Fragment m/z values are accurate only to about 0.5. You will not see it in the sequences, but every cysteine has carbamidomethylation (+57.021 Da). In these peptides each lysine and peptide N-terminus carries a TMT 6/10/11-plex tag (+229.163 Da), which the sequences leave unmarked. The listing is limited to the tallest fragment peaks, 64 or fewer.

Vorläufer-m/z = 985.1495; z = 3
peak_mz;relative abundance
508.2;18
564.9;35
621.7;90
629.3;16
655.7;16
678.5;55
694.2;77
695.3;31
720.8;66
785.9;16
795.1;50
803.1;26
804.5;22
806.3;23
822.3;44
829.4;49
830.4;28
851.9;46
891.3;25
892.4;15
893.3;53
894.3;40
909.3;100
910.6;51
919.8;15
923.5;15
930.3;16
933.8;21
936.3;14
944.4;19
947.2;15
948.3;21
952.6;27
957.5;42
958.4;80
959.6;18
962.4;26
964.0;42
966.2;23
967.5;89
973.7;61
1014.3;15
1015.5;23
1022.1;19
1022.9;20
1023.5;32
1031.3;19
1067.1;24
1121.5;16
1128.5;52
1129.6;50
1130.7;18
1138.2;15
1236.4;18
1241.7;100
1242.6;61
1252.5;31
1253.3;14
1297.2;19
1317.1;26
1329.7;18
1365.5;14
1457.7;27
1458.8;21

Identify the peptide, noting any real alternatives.
GQLTTVEGLLSEMIDDLSQDQEM(ox)R
Est. probability: 99%

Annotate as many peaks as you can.
| m/z | ion |
|---|---|
| 694.2 | y5 |
| 822.3 | y6 |
| 909.3 | y7 |
| 1252.5 | y10 |
| 1365.5 | y11 |
| 629.3 | b4 |
| 829.4 | b6 |
| 958.4 | b7 |
| 1015.5 | b8 |
| 1128.5 | b9 |
| 1241.7 | b10 |
| 1457.7 | b12 |
| 795.1 | b13^2 |
| 851.9 | b14^2 |
| 1023.5 | b17^2 |
| 1317.1 | b22^2 |
| 891.3 | y7-18 |
| 785.9 | b13-18^2 |
| 957.5 | b16-18^2 |
| 1121.5 | b19-18^2 |
| 695.3 | y5+i |
| 830.4 | b6+i |
| 892.4 | y7-18+i |
| 959.6 | b7+i |
| 1242.6 | b10+i |
| 1458.8 | b12+i |

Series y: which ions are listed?
y5, y6, y7, y10 and y11.